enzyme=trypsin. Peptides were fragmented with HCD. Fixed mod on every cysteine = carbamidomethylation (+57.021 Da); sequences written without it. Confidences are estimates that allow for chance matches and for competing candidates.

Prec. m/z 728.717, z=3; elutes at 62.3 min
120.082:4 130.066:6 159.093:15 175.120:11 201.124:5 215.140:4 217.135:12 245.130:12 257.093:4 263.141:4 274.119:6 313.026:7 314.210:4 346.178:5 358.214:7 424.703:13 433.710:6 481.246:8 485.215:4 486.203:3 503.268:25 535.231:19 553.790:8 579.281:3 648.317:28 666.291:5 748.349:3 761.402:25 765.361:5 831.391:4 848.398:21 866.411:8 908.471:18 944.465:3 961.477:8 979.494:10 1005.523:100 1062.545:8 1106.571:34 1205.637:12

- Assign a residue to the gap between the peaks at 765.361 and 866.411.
  Between the peaks lies a gap of 101.050, matching threonine (T), for which the residue mass is 101.048.

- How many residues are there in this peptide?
  Peptide length = 19 residues.

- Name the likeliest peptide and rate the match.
  WSGATYVTLVTPFLLNMDR
Certainty: near certain

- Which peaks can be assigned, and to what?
  imm(F) 120.082
imm(W) 159.093
y(1) 175.120
internal-VT 201.124
internal-TL 215.140
internal-PF-CO 217.135
internal-PF 245.130
internal-YV 263.141
b(2) 274.119
internal-VTL 314.210
internal-TPF 346.178
internal-PFL 358.214
b(5)-H2O 485.215
y(8)++ 503.268
y(4) 535.231
y(9)++ 553.790
y(5) 648.317
b(6) 666.291
y(6) 761.402
b(7) 765.361
b(8)-H2O 848.398
b(8) 866.411
y(7) 908.471
b(9)-H2O 961.477
b(9) 979.494
y(8) 1005.523
y(9) 1106.571
y(10) 1205.637

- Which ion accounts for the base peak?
  The ion y(8) gives the peak at m/z 1005.523; it corresponds to the last 8 residues (PFLLNMDR), charge 1+.

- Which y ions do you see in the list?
  y1, y4, y5, y6, y7, y8, y9 and y10.

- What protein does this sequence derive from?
  NAD(P)H oxidoreductase RTN4IP1, mitochondrial (RTN4IP1, Q8WWV3), residues 292 to 310.

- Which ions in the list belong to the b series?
  b2, b6, b7, b8 and b9.